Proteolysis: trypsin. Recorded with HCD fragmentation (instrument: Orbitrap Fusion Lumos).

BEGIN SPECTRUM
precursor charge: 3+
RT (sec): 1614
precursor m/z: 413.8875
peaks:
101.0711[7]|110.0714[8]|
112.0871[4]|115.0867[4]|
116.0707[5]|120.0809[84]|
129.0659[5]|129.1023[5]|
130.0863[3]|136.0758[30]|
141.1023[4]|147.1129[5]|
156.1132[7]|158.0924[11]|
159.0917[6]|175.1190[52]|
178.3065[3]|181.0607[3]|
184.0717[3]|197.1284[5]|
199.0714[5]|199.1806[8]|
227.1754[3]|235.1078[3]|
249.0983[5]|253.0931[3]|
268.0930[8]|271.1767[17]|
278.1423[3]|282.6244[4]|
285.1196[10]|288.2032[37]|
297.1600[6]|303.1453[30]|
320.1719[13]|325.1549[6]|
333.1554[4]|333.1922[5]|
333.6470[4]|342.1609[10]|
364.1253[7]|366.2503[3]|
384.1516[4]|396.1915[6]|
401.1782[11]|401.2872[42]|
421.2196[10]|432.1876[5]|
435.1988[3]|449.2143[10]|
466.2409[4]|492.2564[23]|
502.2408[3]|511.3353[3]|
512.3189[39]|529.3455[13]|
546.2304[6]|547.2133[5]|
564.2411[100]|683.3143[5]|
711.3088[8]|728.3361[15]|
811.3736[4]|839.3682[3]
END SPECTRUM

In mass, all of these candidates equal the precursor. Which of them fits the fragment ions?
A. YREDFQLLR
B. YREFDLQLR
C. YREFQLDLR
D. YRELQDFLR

Choice A, YREDFQLLR.

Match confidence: high
Labelled peaks:
101.07,immonium Q
112.09,immonium R-NH3
120.08,immonium F
136.08,immonium Y
158.09,y1-NH3
175.12,y1
199.18,int. LL-CO
227.18,int. LL
271.18,y2-NH3
282.62,b4^2
288.20,y2
303.15,b2-NH3
320.17,b2
401.18,int. RED
401.29,y3
421.22,a3
432.19,b3-NH3
449.21,b3
511.34,y4-H2O
512.32,y4-NH3
529.35,y4
546.23,b4-H2O
547.21,b4-NH3
564.24,b4
683.31,a5
711.31,b5
811.37,a6
839.37,b6